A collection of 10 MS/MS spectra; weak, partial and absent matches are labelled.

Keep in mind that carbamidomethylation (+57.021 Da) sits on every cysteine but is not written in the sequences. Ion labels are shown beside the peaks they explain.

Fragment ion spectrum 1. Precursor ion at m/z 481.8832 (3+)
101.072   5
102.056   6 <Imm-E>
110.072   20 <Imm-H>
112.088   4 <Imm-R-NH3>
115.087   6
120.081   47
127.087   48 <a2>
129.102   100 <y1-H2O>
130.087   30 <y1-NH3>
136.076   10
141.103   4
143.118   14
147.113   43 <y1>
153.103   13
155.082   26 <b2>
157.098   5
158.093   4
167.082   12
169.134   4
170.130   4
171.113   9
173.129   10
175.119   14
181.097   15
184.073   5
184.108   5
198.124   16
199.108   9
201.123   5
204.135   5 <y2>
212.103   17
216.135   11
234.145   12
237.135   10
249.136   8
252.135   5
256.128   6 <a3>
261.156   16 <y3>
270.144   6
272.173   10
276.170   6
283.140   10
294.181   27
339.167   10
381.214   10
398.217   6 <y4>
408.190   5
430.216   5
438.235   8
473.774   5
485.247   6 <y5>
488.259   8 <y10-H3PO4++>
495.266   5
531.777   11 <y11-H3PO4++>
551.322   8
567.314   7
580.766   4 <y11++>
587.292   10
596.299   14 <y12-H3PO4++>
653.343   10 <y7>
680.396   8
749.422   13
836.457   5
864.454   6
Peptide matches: {"GPESPRS[Phospho]PASHGGK": "probable, 90%", "GPES[Phospho]PRSPASHGGK": "unlikely, 10%"}
Molecular formula: C56H91N20O23P
Error: -1.8 ppm
Cleavages seen: 8 of 13
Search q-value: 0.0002

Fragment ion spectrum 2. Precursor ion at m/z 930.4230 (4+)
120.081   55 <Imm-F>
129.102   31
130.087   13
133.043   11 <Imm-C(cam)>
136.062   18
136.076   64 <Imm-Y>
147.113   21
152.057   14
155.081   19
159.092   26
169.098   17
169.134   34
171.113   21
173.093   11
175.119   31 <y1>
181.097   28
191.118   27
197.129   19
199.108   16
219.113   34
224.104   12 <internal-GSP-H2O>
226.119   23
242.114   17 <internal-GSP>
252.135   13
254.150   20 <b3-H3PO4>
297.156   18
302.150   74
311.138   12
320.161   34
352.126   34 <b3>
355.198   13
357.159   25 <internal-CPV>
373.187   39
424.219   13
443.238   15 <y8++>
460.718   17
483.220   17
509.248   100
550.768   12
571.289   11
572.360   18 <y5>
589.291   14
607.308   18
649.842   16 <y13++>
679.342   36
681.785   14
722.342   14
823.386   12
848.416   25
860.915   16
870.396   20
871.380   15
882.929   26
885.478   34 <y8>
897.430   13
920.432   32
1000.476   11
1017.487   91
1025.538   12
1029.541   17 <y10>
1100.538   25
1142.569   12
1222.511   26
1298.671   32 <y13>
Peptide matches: {"S[Phospho]LALQQNSDQEGMNSAFYCPVPTAGSPTDVLANR": "possible, 55%"}

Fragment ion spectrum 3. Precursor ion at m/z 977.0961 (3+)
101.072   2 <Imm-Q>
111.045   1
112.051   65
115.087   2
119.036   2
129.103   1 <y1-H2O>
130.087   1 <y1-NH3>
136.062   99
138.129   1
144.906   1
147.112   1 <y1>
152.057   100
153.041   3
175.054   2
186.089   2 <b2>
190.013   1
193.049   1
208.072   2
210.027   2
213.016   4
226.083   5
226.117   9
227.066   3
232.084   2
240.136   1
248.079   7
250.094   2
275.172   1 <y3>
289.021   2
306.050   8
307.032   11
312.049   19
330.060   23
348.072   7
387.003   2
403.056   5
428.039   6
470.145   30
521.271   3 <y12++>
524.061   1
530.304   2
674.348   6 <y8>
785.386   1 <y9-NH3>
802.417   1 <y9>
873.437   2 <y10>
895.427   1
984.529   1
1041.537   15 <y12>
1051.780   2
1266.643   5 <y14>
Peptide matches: {"GQQAAAVS[Phospho]ASASASGSAT[Phospho]PQPAAQGSGPTGAK": "unlikely, 25%", "GQQAAAVSAS[Phospho]ASASGSAT[Phospho]PQPAAQGSGPTGAK": "unlikely, 15%", "GQQAAAVSASAS[Phospho]ASGSAT[Phospho]PQPAAQGSGPTGAK": "unlikely, 10%", "GQQAAAVSASASAS[Phospho]GSAT[Phospho]PQPAAQGSGPTGAK": "unlikely, 5%"}

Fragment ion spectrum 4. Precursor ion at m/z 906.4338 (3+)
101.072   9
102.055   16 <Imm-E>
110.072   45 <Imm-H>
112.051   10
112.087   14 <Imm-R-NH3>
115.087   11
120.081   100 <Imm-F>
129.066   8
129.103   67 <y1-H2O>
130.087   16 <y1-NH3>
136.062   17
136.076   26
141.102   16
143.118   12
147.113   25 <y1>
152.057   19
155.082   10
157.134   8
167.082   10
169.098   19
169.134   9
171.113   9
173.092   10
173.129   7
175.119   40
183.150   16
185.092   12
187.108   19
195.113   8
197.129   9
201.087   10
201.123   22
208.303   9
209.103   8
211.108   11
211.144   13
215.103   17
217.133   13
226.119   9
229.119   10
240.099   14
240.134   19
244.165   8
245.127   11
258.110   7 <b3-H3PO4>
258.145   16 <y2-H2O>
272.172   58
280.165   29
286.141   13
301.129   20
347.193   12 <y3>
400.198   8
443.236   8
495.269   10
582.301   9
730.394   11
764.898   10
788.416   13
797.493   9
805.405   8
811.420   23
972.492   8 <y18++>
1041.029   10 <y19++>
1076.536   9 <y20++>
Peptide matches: {"TSS[Phospho]PLAHFESRPLVSSHAESGLAEK": "possible, 50%", "T[Phospho]SSPLAHFESRPLVSSHAESGLAEK": "unlikely, 20%", "TS[Phospho]SPLAHFESRPLVSSHAESGLAEK": "unlikely, 20%"}

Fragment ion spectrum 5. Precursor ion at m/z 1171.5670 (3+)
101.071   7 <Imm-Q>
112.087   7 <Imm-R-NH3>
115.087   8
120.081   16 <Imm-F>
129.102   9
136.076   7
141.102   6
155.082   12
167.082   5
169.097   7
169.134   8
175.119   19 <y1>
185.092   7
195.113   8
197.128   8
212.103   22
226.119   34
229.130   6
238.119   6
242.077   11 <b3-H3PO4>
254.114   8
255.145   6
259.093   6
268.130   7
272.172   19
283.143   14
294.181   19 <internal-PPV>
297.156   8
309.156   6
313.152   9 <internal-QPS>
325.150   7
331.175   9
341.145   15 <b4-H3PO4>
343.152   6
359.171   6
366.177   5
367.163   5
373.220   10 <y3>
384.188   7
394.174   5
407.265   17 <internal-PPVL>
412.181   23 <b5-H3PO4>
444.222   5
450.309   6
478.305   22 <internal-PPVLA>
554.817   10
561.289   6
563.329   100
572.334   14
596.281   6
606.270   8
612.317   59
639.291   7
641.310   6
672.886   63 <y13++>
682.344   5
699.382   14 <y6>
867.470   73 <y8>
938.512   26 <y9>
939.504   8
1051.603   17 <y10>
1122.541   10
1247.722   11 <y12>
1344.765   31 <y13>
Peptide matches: {"DGS[Phospho]VAPSTITNFTETPQPSSAPPVLAPAPTQPTR": "possible, 45%", "DGSVAPS[Phospho]TITNFTETPQPSSAPPVLAPAPTQPTR": "unlikely, 15%", "DGSVAPST[Phospho]ITNFTETPQPSSAPPVLAPAPTQPTR": "unlikely, 10%", "DGSVAPSTITNFTET[Phospho]PQPSSAPPVLAPAPTQPTR": "unlikely, 5%"}

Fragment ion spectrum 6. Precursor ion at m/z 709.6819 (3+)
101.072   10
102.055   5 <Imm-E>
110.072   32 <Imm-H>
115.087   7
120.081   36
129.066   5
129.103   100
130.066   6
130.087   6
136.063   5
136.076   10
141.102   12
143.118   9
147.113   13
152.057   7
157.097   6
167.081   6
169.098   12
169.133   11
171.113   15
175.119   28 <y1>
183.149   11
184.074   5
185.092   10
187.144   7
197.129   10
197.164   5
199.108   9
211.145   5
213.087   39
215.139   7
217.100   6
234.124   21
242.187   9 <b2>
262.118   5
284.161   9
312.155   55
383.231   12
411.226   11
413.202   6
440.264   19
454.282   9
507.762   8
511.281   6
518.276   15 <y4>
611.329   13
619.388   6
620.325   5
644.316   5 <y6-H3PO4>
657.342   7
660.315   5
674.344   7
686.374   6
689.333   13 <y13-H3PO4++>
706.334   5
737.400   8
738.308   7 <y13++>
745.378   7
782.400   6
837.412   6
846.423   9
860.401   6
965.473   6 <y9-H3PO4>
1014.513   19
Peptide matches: {"KLPDVVPVSEPSHGS[Phospho]PM[Oxidation]VR": "likely, 80%", "KLPDVVPVSEPS[Phospho]HGSPM[Oxidation]VR": "unlikely, 10%"}

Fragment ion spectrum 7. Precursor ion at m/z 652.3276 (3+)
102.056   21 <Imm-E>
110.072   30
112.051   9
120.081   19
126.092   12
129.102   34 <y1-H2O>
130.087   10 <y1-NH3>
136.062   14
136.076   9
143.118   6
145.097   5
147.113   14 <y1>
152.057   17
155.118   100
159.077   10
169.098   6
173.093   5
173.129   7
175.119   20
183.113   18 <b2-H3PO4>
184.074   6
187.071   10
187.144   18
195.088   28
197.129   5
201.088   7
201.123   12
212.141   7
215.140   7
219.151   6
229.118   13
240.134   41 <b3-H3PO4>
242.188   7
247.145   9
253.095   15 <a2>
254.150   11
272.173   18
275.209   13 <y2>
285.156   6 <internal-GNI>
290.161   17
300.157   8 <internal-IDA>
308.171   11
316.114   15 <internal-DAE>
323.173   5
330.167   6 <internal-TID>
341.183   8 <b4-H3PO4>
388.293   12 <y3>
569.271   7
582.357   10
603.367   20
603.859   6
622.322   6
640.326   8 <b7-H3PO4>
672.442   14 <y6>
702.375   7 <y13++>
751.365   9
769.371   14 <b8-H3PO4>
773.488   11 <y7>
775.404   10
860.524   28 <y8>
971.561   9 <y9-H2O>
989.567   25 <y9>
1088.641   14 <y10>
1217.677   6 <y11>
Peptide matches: {"S[Phospho]IGTIDAEVESTGNILKK": "probable, 85%", "SIGT[Phospho]IDAEVESTGNILKK": "unlikely, 15%"}
Molecular formula: C80H140N21O33P
Error: -2.6 ppm
Cleavages seen: 10 of 17
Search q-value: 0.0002

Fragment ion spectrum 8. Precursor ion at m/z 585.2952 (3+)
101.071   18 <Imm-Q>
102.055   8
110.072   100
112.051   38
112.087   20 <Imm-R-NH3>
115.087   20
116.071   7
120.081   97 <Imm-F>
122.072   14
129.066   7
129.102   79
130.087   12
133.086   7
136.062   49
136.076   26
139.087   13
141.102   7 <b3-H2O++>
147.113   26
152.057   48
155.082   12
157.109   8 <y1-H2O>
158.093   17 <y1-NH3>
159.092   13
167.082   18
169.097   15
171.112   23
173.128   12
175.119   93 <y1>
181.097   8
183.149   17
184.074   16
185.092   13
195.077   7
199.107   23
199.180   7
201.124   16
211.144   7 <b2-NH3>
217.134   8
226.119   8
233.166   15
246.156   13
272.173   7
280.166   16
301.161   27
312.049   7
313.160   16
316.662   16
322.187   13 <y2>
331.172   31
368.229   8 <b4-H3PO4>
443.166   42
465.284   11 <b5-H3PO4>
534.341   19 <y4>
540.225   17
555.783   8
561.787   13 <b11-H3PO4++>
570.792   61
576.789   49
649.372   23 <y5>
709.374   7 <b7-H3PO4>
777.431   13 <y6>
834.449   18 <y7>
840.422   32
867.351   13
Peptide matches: {"VKAS[Phospho]PPM[Oxidation]LGQDLVFR": "confident, 99%"}
Molecular formula: C75H125N20O24PS
Error: +0.2 ppm
Cleavages seen: 6 of 14
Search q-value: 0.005

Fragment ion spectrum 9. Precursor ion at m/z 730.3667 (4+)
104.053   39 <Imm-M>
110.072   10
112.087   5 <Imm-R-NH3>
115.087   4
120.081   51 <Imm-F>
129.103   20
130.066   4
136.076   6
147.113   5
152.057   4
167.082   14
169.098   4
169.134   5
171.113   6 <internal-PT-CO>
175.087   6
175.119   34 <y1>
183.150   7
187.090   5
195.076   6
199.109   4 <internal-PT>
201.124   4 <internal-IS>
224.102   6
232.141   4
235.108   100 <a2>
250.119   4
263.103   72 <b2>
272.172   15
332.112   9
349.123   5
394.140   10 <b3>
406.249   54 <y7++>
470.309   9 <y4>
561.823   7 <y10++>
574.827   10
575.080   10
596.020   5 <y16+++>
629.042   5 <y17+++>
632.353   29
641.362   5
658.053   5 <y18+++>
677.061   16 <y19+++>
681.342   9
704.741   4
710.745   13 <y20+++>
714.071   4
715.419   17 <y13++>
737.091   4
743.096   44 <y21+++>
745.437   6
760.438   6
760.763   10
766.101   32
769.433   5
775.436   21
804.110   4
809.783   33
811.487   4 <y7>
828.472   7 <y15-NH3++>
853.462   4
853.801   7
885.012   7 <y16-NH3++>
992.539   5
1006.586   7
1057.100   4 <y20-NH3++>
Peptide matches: {"DFMMS[Phospho]PTGSVISRPPLPVDANRPVVR": "likely, 75%", "DFMMSPTGS[Phospho]VISRPPLPVDANRPVVR": "unlikely, 10%", "DFMMSPTGSVIS[Phospho]RPPLPVDANRPVVR": "unlikely, 5%"}

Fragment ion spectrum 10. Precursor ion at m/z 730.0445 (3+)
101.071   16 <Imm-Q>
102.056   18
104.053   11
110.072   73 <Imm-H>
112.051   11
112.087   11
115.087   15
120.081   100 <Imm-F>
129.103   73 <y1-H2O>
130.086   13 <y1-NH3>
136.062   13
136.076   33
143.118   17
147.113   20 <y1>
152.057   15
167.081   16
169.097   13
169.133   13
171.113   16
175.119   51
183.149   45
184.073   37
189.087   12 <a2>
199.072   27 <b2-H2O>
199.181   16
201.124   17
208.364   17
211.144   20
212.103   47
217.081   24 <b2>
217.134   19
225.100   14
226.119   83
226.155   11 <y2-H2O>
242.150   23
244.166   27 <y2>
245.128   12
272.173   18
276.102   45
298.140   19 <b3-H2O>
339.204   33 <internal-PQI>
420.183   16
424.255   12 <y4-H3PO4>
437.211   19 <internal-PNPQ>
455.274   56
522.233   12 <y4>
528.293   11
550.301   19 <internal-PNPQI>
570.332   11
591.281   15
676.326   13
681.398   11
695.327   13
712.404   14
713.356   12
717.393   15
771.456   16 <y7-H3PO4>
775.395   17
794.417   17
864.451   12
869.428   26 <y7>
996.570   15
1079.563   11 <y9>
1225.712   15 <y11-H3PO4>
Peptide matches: {"DTVPNPQIPFPIPLHPT[Phospho]PK": "probable, 90%"}
Molecular formula: C100H155N24O29P
Error: -0.6 ppm
Cleavages seen: 6 of 18
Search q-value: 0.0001

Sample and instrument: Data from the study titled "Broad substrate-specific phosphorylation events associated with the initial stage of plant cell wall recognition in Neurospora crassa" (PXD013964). Sample origin: Neurospora crassa. Proteins were cut into peptides with trypsin. These spectra were measured on Q Exactive.